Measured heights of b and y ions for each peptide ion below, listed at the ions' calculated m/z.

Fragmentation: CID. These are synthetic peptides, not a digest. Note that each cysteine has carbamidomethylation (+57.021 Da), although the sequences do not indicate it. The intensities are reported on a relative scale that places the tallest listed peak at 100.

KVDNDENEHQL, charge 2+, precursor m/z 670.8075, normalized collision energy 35
228.171 1 b2
260.160 7 y2
343.198 10 b3
397.219 7 y3
408.180 2 b7(2+)
457.241 4 b4
526.262 3 y4
541.231 12 b9(2+)
572.267 9 b5
605.260 100 b10(2+)
606.760 17 y10(2+)
640.305 4 y5
701.310 1 b6
769.348 5 y6
884.374 4 y7
944.396 8 b8
998.417 10 y8
1081.454 27 b9
1113.444 8 y9
1212.513 9 y10

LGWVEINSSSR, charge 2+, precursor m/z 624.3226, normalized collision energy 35
262.151 4 y2
349.183 8 y3
357.192 30 b3
436.215 18 y4
456.261 23 b4
539.270 27 y9(2+)
550.258 47 y5
567.781 7 y10(2+)
585.303 25 b5
663.342 47 y6
698.387 22 b6
792.385 100 y7
812.430 6 b7
891.453 50 y8
899.462 4 b8
986.494 3 b9
1073.526 1 b10
1077.532 2 y9
1134.554 5 y10

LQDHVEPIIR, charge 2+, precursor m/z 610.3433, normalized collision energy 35
175.119 3 y1
242.150 12 b2
288.203 35 y2
314.195 2 y5(2+)
357.177 12 b3
361.677 3 b6(2+)
363.729 5 y6(2+)
401.287 5 y3
410.203 8 b7(2+)
432.259 65 y7(2+)
466.745 6 b8(2+)
489.772 65 y8(2+)
494.236 25 b4
498.340 72 y4
523.287 8 b9(2+)
553.801 29 y9(2+)
593.304 100 b5
627.382 75 y5
722.347 38 b6
726.451 75 y6
819.400 3 b7
863.510 34 y7
932.484 32 b8
978.537 48 y8
1045.568 17 b9
1106.595 2 y9

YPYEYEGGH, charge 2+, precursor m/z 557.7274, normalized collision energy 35
213.098 2 y2
261.123 16 b2
270.120 10 y3
399.162 7 y4
424.187 7 b3
427.669 16 y7(2+)
476.196 100 y8(2+)
562.226 11 y5
691.268 20 y6
716.293 3 b5
845.335 6 b6
854.332 44 y7
951.384 10 y8
959.378 5 b8

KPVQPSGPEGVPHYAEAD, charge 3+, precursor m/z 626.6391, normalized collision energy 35
205.082 2 y2
226.155 2 b2
319.187 2 b6(2+)
325.223 3 b3
396.224 1 b8(2+)
401.672 5 y7(2+)
451.206 2 y8(2+)
453.282 11 b4
460.745 10 b9(2+)
479.717 2 y9(2+)
489.256 8 b10(2+)
538.790 22 b11(2+)
544.238 2 y10(2+)
550.335 3 b5
568.225 7 y5
587.317 3 b12(2+)
592.765 11 y11(2+)
637.367 2 b6
655.846 3 b13(2+)
664.791 2 y13(2+)
694.388 5 b7
705.284 5 y6
713.318 9 y14(2+)
737.378 1 b14(2+)
772.896 11 b15(2+)
777.347 28 y15(2+)
802.337 39 y7
826.881 8 y16(2+)
837.418 70 b16(2+)
872.936 100 b17(2+)
875.408 11 y17(2+)
901.405 3 y8
920.484 2 b9
958.427 6 y9
977.505 3 b10
1076.573 3 b11

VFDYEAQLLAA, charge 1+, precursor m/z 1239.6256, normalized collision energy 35
654.277 2 b5
725.314 3 b6
853.373 6 b7
966.457 28 b8
1079.541 79 b9
1150.578 100 b10

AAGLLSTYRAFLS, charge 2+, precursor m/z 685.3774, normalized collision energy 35
219.134 5 y2
313.187 5 b4
366.202 1 y3
426.271 9 b5
437.239 2 y4
467.261 2 b9(2+)
502.780 3 b10(2+)
513.303 6 b6
576.314 38 b11(2+)
585.830 2 y10(2+)
593.341 7 y5
614.351 14 b7
632.856 100 b12(2+)
649.859 6 y12(2+)
756.404 11 y6
777.414 5 b8
857.452 26 y7
933.515 9 b9
944.484 23 y8
1004.552 10 b10
1057.568 11 y9
1151.621 31 b11

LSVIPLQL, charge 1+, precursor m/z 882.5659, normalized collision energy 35
260.160 2 y2
413.276 3 b4
470.297 100 y4
510.329 3 b5
583.381 8 y5
623.413 7 b6
682.450 2 y6
751.471 33 b7
769.482 3 y7

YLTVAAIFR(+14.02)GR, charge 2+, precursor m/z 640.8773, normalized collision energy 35
232.140 7 y2
277.155 22 b2
331.708 5 y5(2+)
367.227 7 y6(2+)
378.202 24 b3
402.257 10 y3
452.280 15 y8(2+)
477.271 13 b4
502.804 64 y9(2+)
525.311 6 b9(2+)
548.308 17 b5
549.326 16 y4
559.346 24 y10(2+)
619.345 100 b6
662.410 15 y5
732.429 4 b7
733.447 24 y6
804.484 29 y7
879.497 2 b8
903.552 12 y8
1004.600 17 y9
1049.614 8 b9
1106.636 15 b10

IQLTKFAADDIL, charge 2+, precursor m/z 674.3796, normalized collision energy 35
242.150 12 b2
245.186 3 y2
355.234 7 b3
360.213 2 y3
456.282 6 b4
475.240 3 y4
494.777 4 b9(2+)
546.277 7 y5
552.290 100 b10(2+)
553.808 2 y10(2+)
584.377 8 b5
608.832 99 b11(2+)
617.314 8 y6
617.838 7 y11(2+)
731.445 9 b6
764.383 7 y7
802.482 20 b7
873.519 18 b8
892.477 6 y8
988.546 17 b9
993.525 14 y9
1103.573 36 b10
1106.609 32 y10
1216.657 3 b11

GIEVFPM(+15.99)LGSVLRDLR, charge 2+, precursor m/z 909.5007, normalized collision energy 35
288.203 66 y2
300.155 3 b3
399.224 4 b4
403.230 3 y3
546.292 2 b5
636.858 5 y11(2+)
672.415 2 y5
710.392 5 y12(2+)
759.927 14 y13(2+)
765.903 4 b14(2+)
771.484 2 y6
790.380 2 b7
822.445 2 b15(2+)
824.448 7 y14(2+)
858.516 4 y7
880.990 7 y15(2+)
915.537 2 y8
1028.621 2 y9
1047.518 1 b10
1259.670 2 b12
1272.709 3 y11
1415.771 3 b13
1419.778 1 y12
1530.798 100 b14
1643.883 6 b15